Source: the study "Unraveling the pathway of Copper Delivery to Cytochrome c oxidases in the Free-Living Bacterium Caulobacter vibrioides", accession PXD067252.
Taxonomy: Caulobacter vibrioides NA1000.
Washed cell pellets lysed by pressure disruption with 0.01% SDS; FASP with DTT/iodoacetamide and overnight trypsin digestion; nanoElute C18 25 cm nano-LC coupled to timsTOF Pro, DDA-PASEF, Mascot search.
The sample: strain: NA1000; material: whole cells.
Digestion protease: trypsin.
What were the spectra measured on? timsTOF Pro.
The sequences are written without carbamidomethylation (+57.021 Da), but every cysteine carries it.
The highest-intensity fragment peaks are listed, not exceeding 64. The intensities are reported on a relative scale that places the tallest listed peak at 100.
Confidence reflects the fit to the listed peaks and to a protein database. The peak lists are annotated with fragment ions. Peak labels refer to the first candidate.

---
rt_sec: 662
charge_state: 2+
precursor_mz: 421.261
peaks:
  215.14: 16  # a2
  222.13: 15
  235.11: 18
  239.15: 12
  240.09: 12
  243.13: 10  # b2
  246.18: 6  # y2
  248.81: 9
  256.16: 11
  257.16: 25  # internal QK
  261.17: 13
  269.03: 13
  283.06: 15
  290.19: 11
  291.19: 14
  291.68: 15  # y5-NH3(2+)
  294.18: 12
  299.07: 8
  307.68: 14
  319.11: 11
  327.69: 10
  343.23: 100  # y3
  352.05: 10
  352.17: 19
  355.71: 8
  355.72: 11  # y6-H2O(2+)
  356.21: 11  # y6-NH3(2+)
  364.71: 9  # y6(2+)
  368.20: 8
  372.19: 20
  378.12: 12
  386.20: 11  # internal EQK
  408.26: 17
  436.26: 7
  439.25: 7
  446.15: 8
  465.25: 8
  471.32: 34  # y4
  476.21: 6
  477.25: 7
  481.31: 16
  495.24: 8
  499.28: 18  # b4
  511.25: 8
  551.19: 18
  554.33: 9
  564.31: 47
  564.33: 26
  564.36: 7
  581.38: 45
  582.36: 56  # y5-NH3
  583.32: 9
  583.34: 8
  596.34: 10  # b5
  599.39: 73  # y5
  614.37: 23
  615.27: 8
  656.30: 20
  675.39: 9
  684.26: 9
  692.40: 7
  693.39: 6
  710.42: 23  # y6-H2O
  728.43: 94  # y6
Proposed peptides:
1. LEQKPVK - 0.99
PTMs: none
Calculated monoisotopic mass: 840.5069 Da
Cleavages seen: 5 of 6